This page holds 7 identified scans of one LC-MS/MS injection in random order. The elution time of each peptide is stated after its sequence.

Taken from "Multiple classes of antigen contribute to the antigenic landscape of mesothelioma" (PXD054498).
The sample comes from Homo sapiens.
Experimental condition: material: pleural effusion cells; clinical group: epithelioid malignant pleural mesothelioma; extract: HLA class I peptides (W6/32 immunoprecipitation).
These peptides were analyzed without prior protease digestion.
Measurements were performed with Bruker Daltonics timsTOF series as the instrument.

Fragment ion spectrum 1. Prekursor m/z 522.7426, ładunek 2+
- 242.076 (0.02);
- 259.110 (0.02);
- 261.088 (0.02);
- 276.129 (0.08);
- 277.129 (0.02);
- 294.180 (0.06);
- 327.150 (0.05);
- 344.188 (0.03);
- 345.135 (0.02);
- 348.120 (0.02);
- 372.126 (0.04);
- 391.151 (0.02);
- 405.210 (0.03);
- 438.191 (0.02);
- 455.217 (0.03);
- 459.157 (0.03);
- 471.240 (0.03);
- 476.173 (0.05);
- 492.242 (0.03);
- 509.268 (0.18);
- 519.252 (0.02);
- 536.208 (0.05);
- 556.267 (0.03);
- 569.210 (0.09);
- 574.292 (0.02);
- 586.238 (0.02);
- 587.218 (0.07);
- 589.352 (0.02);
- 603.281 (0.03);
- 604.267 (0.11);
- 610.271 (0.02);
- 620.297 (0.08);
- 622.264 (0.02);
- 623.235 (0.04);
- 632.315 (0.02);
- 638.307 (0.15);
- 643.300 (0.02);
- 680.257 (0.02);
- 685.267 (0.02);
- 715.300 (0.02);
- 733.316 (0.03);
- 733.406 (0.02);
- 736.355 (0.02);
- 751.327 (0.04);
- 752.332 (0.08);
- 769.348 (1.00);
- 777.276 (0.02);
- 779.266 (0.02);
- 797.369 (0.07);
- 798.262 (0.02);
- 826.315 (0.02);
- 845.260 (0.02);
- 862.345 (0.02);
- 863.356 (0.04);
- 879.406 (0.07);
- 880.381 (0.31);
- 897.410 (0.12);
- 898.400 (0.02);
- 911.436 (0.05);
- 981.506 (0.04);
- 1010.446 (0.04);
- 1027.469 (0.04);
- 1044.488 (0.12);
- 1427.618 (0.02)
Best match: FQMESQKF
ID confidence: firm, 99%
Explained peaks: b2-NH3 = 259.110 | internal ME = 261.088 | b2 = 276.129 | b2 13C = 277.129 | y2 = 294.180 | internal SQK = 344.188 | internal ESQ = 345.135 | internal MES = 348.120 | y3-NH3 = 405.210 | internal QMES = 476.173 | y4-NH3 = 492.242 | y4 = 509.268 | b4 = 536.208 | y5-H2O = 620.297 | b5 = 623.235 | y5 = 638.307 | b6-H2O = 733.316 | b6 = 751.327 | y6-NH3 = 752.332 | y6 = 769.348 | b7-NH3 = 862.345 | b7 = 879.406 | y7-NH3 = 880.381 | y7 = 897.410 | y7 13C = 898.400
Recorded at 20.2 min

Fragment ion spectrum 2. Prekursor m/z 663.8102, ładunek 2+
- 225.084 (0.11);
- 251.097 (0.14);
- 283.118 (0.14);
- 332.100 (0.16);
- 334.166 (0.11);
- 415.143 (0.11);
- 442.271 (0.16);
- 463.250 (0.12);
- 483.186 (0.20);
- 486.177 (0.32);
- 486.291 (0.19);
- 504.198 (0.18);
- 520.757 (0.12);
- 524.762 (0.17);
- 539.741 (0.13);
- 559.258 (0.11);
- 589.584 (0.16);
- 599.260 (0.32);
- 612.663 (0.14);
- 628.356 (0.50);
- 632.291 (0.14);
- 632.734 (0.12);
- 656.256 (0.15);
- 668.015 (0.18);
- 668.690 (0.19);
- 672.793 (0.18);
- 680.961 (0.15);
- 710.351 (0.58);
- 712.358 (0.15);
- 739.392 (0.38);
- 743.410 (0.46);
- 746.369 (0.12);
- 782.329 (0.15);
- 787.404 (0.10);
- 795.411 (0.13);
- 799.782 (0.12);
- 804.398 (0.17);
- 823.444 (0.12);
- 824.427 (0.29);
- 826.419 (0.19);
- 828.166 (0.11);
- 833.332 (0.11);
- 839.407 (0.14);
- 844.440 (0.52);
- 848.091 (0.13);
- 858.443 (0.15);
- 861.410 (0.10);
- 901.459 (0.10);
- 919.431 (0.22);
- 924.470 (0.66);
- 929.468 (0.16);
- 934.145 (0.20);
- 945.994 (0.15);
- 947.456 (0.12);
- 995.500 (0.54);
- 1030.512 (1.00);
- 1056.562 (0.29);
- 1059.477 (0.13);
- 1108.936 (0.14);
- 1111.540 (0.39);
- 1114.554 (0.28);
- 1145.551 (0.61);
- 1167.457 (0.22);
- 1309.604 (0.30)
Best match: SEDATIKVWDY
ID confidence: firm, 99%
Explained peaks: b3 = 332.100 | y3 = 483.186 | b5-H2O = 486.177 | b5 = 504.198 | b6-H2O = 599.260 | y5 = 710.351 | y6 = 823.444 | b8-H2O = 826.419 | b8 = 844.440 | y7 = 924.470 | y8 = 995.500 | b9 = 1030.512 | b10 = 1145.551
Recorded at 33.7 min

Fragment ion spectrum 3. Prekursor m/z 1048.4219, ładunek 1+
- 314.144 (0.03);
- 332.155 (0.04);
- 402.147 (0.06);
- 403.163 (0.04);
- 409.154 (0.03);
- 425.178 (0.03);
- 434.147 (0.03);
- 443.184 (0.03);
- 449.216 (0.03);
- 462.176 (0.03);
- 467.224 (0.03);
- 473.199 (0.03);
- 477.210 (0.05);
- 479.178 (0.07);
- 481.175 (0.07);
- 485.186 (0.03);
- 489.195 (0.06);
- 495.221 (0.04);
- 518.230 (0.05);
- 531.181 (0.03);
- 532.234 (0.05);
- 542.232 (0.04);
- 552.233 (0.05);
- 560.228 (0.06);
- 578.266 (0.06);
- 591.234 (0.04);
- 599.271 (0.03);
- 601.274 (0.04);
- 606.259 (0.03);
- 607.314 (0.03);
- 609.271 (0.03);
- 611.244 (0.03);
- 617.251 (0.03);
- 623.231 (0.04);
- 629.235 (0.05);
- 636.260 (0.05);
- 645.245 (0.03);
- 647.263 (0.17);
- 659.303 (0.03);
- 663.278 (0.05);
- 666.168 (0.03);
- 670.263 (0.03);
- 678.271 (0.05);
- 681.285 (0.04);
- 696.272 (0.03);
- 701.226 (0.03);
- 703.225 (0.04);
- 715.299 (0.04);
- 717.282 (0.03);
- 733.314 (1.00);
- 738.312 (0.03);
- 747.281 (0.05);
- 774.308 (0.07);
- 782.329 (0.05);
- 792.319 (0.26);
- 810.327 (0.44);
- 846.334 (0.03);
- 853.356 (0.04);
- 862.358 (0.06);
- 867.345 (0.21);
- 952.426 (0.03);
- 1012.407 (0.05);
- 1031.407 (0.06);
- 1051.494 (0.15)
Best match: GEEPFSYGY
ID confidence: firm, 99%
Explained peaks: internal PFS-H2O = 314.144 | internal PFS = 332.155 | y4 = 489.195 | internal PFSY = 495.221 | a5 = 532.234 | internal PFSYG = 552.233 | b5 = 560.228 | y5 = 636.260 | b6 = 647.263 | y6-H2O = 715.299 | y6 = 733.314 | a7 = 782.329 | b7-H2O = 792.319 | b7 = 810.327 | y7 = 862.358 | b8 = 867.345
Recorded at 29.6 min

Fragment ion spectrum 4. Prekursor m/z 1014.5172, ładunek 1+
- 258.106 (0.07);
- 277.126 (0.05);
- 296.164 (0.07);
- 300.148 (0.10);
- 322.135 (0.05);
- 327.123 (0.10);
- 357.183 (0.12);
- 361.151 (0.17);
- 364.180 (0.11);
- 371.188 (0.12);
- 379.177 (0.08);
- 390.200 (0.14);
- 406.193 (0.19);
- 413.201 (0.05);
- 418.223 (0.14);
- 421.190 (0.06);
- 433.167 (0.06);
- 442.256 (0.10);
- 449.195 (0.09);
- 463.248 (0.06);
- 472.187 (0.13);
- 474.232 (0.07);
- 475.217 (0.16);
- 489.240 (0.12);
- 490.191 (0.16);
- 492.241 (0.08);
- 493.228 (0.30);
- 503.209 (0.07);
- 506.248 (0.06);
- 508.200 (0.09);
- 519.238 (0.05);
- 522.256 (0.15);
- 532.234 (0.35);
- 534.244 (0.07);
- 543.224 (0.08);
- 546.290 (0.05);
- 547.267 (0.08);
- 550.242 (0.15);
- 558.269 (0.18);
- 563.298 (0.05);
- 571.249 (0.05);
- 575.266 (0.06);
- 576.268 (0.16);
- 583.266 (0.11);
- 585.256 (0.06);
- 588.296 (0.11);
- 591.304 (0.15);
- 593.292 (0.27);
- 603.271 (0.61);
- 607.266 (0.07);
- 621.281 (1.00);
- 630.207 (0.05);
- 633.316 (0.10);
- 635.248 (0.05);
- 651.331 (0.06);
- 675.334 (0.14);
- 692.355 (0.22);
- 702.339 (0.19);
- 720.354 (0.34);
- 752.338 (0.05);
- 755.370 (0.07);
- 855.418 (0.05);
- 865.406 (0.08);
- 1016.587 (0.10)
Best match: SYLEGAVYI
ID confidence: firm, 99%
Explained peaks: internal EGA = 258.106 | internal LEG = 300.148 | b3 = 364.180 | internal LEGA = 371.188 | internal YLE = 406.193 | b4-H2O = 475.217 | b4 = 493.228 | a5 = 522.256 | b5-H2O = 532.234 | b5 = 550.242 | a6 = 593.292 | b6-H2O = 603.271 | b6 = 621.281 | y6-H2O = 633.316 | y6 = 651.331 | a7 = 692.355 | b7-H2O = 702.339 | b7 = 720.354 | b8-H2O = 865.406
Recorded at 43.6 min

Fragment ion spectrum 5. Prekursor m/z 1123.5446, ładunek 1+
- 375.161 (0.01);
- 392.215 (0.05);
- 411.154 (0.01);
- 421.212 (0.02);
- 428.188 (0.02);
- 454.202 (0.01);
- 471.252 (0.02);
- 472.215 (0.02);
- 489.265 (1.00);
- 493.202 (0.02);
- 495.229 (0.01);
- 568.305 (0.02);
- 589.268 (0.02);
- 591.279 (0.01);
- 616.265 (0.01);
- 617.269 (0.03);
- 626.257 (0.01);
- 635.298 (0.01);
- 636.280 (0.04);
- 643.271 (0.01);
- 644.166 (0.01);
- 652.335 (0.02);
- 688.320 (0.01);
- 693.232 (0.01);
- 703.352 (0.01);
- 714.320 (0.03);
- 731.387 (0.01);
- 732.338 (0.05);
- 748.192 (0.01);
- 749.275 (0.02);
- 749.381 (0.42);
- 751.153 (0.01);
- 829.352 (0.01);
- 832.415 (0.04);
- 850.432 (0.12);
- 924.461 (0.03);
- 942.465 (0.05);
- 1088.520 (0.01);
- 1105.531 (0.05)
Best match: SWTPYPPLY
ID confidence: firm, 99%
Explained peaks: b3 = 375.161 | y3 = 392.215 | b4-H2O = 454.202 | y4-H2O = 471.252 | b4 = 472.215 | y4 = 489.265 | internal PYPPL = 568.305 | b5-H2O = 617.269 | y5 = 652.335 | b6-H2O = 714.320 | b6 = 732.338 | y6 = 749.381 | y7-H2O = 832.415 | y7 = 850.432 | b8-H2O = 924.461 | b8 = 942.465 | precursor-H2O = 1105.531
Recorded at 47.9 min

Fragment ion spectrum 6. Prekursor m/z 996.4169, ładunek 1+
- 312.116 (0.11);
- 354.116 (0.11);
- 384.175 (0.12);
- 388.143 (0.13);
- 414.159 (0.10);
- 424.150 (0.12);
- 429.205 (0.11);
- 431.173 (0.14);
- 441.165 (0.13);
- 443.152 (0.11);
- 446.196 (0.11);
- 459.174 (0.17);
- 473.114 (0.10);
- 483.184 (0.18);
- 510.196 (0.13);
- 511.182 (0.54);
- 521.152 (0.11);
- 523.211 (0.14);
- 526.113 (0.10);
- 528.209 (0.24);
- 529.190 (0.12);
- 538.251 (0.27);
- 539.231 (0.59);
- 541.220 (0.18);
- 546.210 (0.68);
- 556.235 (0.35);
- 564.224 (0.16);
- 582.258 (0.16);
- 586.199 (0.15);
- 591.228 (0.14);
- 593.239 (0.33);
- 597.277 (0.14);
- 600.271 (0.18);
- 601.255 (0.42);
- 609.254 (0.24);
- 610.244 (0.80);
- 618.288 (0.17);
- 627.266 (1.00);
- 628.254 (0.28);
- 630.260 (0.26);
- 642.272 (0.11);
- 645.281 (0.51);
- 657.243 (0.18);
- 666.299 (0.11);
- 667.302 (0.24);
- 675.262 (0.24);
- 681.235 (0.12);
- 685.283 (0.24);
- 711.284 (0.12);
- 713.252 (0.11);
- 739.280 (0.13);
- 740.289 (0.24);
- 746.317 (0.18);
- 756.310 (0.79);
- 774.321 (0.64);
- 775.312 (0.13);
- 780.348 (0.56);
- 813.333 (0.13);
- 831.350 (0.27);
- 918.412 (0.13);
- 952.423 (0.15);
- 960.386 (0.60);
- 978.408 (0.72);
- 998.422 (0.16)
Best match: SENGASVEGF
ID confidence: firm, 99%
Explained peaks: b4 = 388.143 | b5-H2O = 441.165 | b5 = 459.174 | b6-H2O = 528.209 | b6-NH3 = 529.190 | y5 = 538.251 | b6 = 546.210 | b7-H2O = 627.266 | b7-NH3 = 628.254 | b7 = 645.281 | y7 = 666.299 | a8 = 746.317 | b8-H2O = 756.310 | b8 = 774.321 | b8 13C = 775.312 | y8 = 780.348 | b9-H2O = 813.333 | b9 = 831.350 | precursor-H2O = 978.408
Recorded at 19.9 min

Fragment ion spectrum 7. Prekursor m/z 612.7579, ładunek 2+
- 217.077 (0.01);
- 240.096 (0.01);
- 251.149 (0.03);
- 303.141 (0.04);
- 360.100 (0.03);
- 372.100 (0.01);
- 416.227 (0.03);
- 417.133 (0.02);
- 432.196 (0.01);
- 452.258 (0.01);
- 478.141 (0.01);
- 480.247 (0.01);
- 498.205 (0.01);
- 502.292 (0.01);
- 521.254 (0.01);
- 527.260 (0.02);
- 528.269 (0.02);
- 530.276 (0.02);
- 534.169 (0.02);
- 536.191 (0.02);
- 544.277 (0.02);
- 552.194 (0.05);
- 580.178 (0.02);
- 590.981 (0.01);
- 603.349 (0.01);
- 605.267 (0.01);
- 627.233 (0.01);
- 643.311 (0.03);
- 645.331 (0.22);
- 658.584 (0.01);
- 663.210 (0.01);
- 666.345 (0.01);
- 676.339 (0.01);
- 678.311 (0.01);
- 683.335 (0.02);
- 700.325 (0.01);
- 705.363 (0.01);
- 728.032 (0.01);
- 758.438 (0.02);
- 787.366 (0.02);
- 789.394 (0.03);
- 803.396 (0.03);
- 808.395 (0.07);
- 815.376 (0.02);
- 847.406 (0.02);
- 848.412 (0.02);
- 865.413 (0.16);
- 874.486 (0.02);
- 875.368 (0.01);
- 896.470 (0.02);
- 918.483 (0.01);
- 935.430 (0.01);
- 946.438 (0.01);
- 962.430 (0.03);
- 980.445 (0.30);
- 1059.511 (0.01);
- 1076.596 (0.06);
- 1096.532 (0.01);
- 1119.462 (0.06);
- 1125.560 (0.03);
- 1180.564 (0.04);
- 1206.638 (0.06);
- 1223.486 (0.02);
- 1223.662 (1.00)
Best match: DEDGYTQLHF
ID confidence: firm, 99%
Explained peaks: a2 = 217.077 | y2 = 303.141 | b3 = 360.100 | y3 = 416.227 | b4 = 417.133 | internal TQLH = 480.247 | y4-NH3 = 527.260 | y4 = 544.277 | a5 = 552.194 | b5 = 580.178 | y5 = 645.331 | b6-H2O = 663.210 | y6 = 808.395 | y7-H2O = 847.406 | y7-H2O 13C = 848.412 | y7 = 865.413 | y8-H2O = 962.430 | y8 = 980.445
Recorded at 31.5 min